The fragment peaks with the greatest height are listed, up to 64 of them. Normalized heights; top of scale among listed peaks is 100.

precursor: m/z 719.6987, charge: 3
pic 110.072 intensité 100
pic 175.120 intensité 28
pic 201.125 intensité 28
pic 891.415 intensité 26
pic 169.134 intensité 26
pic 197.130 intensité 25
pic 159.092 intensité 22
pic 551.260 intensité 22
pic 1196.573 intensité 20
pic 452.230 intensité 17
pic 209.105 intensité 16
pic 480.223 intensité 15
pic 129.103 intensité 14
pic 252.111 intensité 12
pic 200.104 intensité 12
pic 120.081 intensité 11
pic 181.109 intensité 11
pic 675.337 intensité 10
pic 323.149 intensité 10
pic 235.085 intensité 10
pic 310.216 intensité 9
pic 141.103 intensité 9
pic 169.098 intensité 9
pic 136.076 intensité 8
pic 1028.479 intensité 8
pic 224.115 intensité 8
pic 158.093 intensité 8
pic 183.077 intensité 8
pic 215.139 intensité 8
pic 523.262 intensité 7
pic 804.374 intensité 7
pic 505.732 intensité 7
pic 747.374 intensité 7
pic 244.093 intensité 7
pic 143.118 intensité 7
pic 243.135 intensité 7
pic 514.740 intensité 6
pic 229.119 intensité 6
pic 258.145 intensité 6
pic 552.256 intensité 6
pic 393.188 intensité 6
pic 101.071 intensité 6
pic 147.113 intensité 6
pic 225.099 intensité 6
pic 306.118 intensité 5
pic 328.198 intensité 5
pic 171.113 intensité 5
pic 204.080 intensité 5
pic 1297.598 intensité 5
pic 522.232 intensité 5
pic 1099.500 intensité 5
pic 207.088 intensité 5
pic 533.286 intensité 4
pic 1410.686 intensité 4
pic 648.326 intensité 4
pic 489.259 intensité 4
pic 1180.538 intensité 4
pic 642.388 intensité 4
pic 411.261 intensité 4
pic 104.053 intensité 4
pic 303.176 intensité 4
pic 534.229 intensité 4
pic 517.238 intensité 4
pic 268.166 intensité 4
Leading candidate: DINHAPVLTPAHSEWWQR (confident, 99%)
Mods: none | Error: +8.8 ppm | Intensity explained: 79% | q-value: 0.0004 | Neutral mass: 2156.074 Da
Peak identities: imm. Q (101.071), imm. H (110.072), int(AP-CO) (141.103), y1-NH3 (158.093), imm. W (159.092), int(AP) (169.098), int(PV-CO) (169.134), y1 (175.120), int(HA-CO) (181.109), int(PV) (197.130), a2 (201.125), int(HS-H2O) (207.088), int(HA) (209.105), int(LT) (215.139), int(NH-CO) (224.115), int(HS) (225.099), b2 (229.119), int(NH) (252.111), int(APV) (268.166), y2 (303.176), int(PVL) (310.216), int(NHA) (323.149), int(PAHS) (393.188), int(PVLT) (411.261), a4 (452.230), b4 (480.223), y3 (489.259), y7-H2O++ (505.732), y7++ (514.740), int(PAHSE) (522.232), a5 (523.262), b5-NH3 (534.229), b5 (551.260), y4 (675.337), b7 (747.374), y5 (804.374), y6 (891.415), y7 (1028.479), y8 (1099.500), y9 (1196.573), y10 (1297.598), y11 (1410.686)

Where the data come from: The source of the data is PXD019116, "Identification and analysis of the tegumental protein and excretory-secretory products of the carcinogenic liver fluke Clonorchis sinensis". The study's record names Rattus norvegicus and Clonorchis sinensis. The sample: time: adult stage. Peptides were generated by digestion with trypsin. These spectra were measured on LTQ Orbitrap Elite.